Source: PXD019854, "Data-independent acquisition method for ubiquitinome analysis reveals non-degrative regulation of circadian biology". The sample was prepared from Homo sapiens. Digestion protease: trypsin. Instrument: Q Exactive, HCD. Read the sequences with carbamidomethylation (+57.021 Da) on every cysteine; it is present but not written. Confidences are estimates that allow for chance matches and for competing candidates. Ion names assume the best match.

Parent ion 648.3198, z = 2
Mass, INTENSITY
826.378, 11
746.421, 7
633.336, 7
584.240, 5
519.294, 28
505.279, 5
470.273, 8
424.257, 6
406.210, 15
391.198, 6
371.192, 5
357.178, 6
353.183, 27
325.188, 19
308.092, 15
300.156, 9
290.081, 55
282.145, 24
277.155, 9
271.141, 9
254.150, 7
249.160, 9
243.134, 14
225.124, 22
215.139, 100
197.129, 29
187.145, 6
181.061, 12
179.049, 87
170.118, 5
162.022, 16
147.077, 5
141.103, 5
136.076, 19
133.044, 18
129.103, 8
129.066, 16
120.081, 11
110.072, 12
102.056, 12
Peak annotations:
| m/z | ion |
|---|---|
| 102.056 | a1 |
| 129.066 | GA internal |
| 133.044 | imm C(cam) |
| 136.076 | imm Y |
| 179.049 | y1 |
| 215.139 | a2 |
| 225.124 | b2-H2O |
| 243.134 | b2 |
| 249.160 | YL-CO internal |
| 277.155 | YL internal |
| 282.145 | b3-H2O |
| 290.081 | y2-H2O |
| 300.156 | b3 |
| 308.092 | y2 |
| 353.183 | b4-H2O |
| 371.192 | b4 |
| 406.210 | K(+114.04)Y internal |
| 470.273 | GAVK(+114.04) internal |
| 505.279 | VK(+114.04)Y internal |
| 519.294 | K(+114.04)YL internal |
| 584.240 | y4 |
| 826.378 | y5 |
Possible sequences: {"EIGAVK(+114.04)YLEC": 0.99}
Modifications: a diglycine remnant of ubiquitin on K6 | Elemental formula: C56H90N14O19S | Share of listed intensity explained: 74% | Cleavages seen: 7 of 9 | Protein match: Ras-related C3 botulinum toxin substrate 1 (RAC1, P63000) | Position in protein: 148-157 | Protein's organism: Homo sapiens | Measured neutral mass: 1294.625 Da | Residues whose order the peaks leave open: E1-I2, Y7-L8